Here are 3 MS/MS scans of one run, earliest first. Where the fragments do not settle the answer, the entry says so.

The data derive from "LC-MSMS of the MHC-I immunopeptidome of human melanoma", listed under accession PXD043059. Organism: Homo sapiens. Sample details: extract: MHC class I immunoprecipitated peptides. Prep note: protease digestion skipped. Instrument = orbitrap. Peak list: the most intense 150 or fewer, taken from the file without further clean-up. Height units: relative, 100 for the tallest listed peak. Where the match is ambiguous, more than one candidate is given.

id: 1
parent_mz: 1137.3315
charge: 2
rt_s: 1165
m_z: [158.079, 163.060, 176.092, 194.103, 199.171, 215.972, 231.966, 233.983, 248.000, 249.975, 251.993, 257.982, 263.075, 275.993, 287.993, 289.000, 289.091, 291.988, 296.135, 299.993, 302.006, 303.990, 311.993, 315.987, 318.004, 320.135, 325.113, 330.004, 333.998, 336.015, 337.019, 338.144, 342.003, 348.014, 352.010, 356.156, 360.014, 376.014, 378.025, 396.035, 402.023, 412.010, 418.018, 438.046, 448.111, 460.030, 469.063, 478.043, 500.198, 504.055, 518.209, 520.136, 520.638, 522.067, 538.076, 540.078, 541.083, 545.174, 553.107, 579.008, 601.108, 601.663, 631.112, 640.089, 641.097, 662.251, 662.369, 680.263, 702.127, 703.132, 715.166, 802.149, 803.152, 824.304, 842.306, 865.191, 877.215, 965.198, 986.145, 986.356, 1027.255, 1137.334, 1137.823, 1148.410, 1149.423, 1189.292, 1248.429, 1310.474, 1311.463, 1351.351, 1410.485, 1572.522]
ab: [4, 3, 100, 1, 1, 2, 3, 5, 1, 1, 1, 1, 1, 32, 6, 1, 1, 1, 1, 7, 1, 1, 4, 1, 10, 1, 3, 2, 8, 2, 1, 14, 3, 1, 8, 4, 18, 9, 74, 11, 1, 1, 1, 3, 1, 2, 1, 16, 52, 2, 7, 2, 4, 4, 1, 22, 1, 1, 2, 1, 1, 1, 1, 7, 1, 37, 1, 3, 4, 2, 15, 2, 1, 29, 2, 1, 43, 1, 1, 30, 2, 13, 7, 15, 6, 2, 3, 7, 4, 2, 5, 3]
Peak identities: none made
Candidate sequences: no confident match

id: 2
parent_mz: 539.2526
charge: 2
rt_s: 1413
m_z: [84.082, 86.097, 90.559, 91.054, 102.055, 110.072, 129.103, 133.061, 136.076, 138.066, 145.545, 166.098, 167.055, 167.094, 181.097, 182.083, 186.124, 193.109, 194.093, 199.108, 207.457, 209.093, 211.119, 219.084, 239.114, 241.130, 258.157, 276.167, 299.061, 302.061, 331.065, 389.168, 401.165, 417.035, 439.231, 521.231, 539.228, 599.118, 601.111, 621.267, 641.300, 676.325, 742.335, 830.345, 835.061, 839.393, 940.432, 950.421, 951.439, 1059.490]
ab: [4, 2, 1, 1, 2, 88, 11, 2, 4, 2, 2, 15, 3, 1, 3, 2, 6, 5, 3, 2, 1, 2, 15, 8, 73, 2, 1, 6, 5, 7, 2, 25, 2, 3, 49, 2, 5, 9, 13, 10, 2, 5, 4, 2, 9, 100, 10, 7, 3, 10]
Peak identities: 182.08 y1; 439.23 y3; 742.34 y6; 839.39 y7; 940.43 y8; 239.11 b2; 621.27 b6-H2O; 211.12 a2; 181.10 int TP-H2O; 199.11 int TP; 258.16 int TR; 401.17 int PSTD; 110.07 imm(H); 136.08 imm(Y)
Candidate sequences:
#1 HTPSTDTRY [0.90]
Calculated mass: 1076.4887 Da; Precursor error: +1.8 ppm; Protein match: Immunoglobulin superfamily member 8 (IGSF8, Q969P0); Residues: 128-136; Taxon: Homo sapiens

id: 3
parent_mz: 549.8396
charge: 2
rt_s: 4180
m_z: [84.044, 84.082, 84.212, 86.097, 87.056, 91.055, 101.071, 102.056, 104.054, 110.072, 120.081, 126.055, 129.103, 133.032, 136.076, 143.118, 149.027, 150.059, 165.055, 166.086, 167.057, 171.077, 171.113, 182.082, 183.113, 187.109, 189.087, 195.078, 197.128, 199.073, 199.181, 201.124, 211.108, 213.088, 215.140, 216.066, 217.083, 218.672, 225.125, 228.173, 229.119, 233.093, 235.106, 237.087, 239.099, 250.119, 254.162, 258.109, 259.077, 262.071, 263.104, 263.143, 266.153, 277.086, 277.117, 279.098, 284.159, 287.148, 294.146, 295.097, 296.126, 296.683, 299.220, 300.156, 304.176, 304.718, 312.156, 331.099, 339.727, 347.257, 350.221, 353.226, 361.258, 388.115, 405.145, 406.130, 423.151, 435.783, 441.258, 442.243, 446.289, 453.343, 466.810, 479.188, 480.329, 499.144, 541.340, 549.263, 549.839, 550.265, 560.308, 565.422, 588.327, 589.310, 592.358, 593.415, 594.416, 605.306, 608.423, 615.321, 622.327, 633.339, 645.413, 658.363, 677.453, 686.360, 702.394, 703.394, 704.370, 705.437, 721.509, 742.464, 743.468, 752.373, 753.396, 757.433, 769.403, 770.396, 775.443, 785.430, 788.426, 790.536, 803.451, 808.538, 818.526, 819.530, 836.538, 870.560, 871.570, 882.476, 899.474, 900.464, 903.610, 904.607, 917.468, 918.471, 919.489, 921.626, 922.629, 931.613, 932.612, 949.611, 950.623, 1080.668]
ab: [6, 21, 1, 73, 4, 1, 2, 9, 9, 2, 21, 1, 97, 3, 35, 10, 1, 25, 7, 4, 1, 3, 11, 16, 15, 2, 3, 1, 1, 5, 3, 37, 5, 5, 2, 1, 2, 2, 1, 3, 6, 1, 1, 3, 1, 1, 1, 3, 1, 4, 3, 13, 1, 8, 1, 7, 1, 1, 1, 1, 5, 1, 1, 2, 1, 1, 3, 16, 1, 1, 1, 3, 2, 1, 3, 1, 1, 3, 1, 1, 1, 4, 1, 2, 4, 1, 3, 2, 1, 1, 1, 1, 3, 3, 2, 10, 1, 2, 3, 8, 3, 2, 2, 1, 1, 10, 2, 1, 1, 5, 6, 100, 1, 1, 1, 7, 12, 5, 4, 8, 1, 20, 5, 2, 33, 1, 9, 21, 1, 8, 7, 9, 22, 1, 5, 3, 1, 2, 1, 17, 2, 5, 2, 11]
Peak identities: 150.06 y1; 263.14 y2; 645.41 y5; 742.46 y6; 870.56 y7; 435.78 y7++; 229.12 b2; 836.54 b7; 211.11 b2-H2O; 592.36 b5-H2O; 296.68 b5-H2O++; 705.44 b6-H2O; 353.23 b6-H2O++; 818.53 b7-H2O; 931.61 b8-H2O; 102.06 a1; 201.12 a2; 808.54 a7; 549.84 parent++; 228.17 int VK; 254.16 int PR; 480.33 int PRIL; 593.42 int PRILL; 84.04 imm(E-H2O); 84.08 imm(K-NH3); 86.10 imm(L/I); 104.05 imm(M); 594.42 int PRILL isotope; 743.47 y6 isotope; 819.53 b7-H2O isotope; 871.57 y7 isotope; 932.61 b8-H2O isotope
Candidate sequences:
#1 EVKPRILLM [0.95]
Calculated mass: 1097.6631 Da; Precursor error: +1.4 ppm; Protein match: Ras-related GTP-binding protein D (RRAGD, Q9NQL2); Residues: 60-68; Taxon: Homo sapiens